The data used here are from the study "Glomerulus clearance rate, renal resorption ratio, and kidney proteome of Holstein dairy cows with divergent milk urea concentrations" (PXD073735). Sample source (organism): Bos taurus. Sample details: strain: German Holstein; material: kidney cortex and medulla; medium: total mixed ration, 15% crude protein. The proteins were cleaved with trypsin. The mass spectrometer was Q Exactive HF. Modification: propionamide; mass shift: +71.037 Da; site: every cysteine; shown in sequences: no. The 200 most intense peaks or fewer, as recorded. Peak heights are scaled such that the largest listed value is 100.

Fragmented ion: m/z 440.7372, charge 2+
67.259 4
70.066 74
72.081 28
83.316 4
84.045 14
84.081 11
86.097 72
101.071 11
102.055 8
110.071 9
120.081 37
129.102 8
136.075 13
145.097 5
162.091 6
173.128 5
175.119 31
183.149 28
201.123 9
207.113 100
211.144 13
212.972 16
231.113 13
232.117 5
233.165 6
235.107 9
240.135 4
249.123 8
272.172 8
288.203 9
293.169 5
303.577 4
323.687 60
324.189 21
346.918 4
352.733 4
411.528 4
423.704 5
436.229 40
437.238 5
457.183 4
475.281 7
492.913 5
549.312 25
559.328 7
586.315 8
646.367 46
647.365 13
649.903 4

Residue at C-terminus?
It is arginine (R).

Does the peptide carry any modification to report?
No modification to report.

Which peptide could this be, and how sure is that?
  SFPLFNR - 0.90

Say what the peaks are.
175.119: y1 +R, 436.229: y3 +FN, 549.312: y4 +L, 646.367: y5 +P, 323.687: y5²⁺, 235.107: b2 +SF, 207.113: a2, 183.149: internal PL-CO, 211.144: internal PL, 70.066: imm. P, 86.097: imm. L/I, 120.081: imm. F, 324.189: y5²⁺ iso1, 647.365: y5 iso1

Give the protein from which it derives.
Choline transporter-like protein 3 (SLC44A3, A5PK40), residues 172 to 178.

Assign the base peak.
mz=207.113; ion=a2; description=the first 2 residues (SF), charge 1+, minus CO

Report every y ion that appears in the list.
y1, y3, y4 and y5.